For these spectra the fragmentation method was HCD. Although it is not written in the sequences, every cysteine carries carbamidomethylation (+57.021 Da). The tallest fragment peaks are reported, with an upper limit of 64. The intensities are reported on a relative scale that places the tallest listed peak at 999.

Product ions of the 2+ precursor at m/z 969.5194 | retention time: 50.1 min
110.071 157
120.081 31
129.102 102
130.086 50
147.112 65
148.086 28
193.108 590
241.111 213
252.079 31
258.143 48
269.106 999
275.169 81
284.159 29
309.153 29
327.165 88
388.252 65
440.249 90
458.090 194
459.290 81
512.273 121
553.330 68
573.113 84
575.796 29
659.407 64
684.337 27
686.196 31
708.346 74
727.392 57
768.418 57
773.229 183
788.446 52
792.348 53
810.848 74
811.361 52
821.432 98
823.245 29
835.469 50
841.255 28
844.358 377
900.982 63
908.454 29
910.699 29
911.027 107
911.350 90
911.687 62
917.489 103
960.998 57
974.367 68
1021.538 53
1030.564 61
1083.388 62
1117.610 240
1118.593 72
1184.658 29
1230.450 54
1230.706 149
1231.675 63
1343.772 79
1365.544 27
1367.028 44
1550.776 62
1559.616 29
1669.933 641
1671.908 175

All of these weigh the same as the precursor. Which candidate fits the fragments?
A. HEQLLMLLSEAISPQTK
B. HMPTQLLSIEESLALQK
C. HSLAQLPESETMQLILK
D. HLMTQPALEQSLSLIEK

The answer is B, HMPTQLLSIEESLALQK.

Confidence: 0.99
Peaks accounted for: 110.071 -> imm(H) | 129.102 -> y1-H2O+ | 130.086 -> y1-NH3+ | 147.112 -> y1+ | 241.111 -> a2+ | 258.143 -> y2-NH3+ | 269.106 -> b2+ | 275.169 -> y2+ | 309.153 -> int(PTQ-H2O) | 327.165 -> int(PTQ) | 388.252 -> y3+ | 440.249 -> int(PTQL) | 459.290 -> y4+ | 553.330 -> int(PTQLL) | 575.796 -> b10++ | 659.407 -> y6+ | 708.346 -> b6+ | 788.446 -> y7+ | 821.432 -> b7+ | 835.469 -> y15++ | 900.982 -> y16++ | 908.454 -> b8+ | 917.489 -> y8+ | 960.998 -> prec-NH3++ | 1021.538 -> b9+ | 1030.564 -> y9+ | 1117.610 -> y10+ | 1343.772 -> y12+ | 1550.776 -> b14+ | 1669.933 -> y15+